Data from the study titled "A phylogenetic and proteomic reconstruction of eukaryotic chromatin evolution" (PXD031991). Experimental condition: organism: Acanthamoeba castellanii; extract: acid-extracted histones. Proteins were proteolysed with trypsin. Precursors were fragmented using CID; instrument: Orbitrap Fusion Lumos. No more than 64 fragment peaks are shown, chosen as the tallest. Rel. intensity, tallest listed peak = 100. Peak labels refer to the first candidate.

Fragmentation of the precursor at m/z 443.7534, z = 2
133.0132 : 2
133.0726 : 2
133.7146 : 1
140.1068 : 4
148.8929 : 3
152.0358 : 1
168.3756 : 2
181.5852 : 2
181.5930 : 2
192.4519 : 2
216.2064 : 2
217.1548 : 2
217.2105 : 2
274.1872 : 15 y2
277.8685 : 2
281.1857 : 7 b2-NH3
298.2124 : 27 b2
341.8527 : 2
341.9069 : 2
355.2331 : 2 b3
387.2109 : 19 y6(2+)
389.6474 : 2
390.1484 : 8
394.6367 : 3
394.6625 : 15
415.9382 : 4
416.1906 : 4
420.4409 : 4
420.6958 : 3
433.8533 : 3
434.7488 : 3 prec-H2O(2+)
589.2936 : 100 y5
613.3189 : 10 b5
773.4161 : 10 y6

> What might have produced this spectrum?
IK[Propionyl]GEEVR
Match probability: 90%
Alternatives: none in contention

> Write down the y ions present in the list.
y2, y5 and y6.